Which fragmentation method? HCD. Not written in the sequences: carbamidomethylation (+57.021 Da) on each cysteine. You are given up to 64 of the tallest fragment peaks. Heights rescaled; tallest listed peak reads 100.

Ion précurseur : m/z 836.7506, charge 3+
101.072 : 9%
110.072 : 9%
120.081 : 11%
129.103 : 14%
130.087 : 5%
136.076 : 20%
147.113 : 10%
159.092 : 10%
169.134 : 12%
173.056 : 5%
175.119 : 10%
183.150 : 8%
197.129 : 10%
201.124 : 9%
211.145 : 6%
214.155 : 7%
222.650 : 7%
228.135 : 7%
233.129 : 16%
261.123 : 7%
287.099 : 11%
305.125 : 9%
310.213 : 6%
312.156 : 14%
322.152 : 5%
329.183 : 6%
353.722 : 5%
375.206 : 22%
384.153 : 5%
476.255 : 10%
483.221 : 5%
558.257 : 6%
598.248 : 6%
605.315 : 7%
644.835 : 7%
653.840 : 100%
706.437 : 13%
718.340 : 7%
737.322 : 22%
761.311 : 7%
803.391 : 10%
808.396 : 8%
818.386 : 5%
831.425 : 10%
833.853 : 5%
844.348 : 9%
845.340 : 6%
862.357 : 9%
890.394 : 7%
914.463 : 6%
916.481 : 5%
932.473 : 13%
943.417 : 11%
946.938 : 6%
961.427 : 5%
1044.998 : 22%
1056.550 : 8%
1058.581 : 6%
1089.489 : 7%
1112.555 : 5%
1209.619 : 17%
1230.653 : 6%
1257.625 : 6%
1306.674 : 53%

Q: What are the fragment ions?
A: 147.113 [y1]; 375.206 [y3]; 476.255 [y4]; 1209.619 [y11]; 605.315 [y11++]; 1306.674 [y12]; 653.840 [y12++]; 173.056 [b1]; 287.099 [b2]; 384.153 [b3]; 483.221 [b4]; 598.248 [b5]; 761.311 [b6]; 862.357 [b7]; 961.427 [b8]; 1089.489 [b9]; 129.103 [y1-H2O]; 130.087 [y1-NH3]; 644.835 [y12-H2O++]; 844.348 [b7-H2O]; 845.340 [b7-NH3]; 943.417 [b8-H2O]; 169.134 [int(PV-CO)]; 183.150 [int(IP-CO)]; 197.129 [int(PV)]; 201.124 [int(TV)]; 211.145 [int(IP)]; 228.135 [int(VQ)]; 312.156 [int(PVD)]; 329.183 [int(TVQ)]; 101.072 [imm Q]; 136.076 [imm Y]

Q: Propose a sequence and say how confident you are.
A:
  [Carbamyl]-ENPVDYTVQIPPSTTYAITPMK | confident, 99%